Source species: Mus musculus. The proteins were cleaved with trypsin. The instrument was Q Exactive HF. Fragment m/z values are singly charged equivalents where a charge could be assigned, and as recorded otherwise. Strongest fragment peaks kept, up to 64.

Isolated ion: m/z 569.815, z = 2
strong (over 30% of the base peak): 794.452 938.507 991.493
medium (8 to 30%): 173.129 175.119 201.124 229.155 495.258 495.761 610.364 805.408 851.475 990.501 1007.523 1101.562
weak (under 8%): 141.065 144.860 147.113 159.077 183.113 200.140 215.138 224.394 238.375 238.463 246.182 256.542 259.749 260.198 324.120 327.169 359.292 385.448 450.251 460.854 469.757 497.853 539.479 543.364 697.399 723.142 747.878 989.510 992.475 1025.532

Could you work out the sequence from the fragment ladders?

With a charge of 2+, the precursor at m/z 569.815 amounts to 1137.615 Da as a neutral molecule.

y ladder, starting at 19.018 for water plus a proton, read from the C-terminus:
y2 229.155: +210.137 = a gap, perhaps L/I + P
y ion 610.364: +381.209 = residues left unassigned
y ion 697.399: +87.035 = S
y ion 794.452: +97.053 = P
y ion 851.475: +57.023 = G
y ion 938.507: +87.032 = S
y ion 1025.532: +87.025 = S
How far from the last y ion to MH+? 113.09 = L/I

b ladder (N-terminus first), start = proton (1.007):
b2 201.124: +200.117 = a gap, perhaps L/I + S, or T + V
b ion 1007.523: +806.399 = residues left unassigned
From: last b ion; to: whole peptide (MH+ - H2O); difference: 113.09 = L/I

b 1007.523 plus y 229.155 differs from the neutral mass plus two protons by 97.05 = P

Sequence with mass gaps: LSSGPS[gap 381.209]PL. Each L may be isoleucine.

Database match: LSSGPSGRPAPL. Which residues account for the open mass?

- GRPA: calculated 381.212, observed 381.209
Calculated mass 1137.614 Da; observed 1137.615 Da.

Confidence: confident
Peak assignments:
mz,ion
173.13,a2
183.11,b2-H2O
201.12,b2
229.16,y2
327.17,b4-H2O
469.76,y10++
495.26,b11-H2O++
495.76,b11-H2O++ isotope
610.36,y6
697.40,y7
794.45,y8
851.48,y9
938.51,y10
989.51,b11-H2O
990.50,b11-NH3
1007.52,b11
1025.53,y11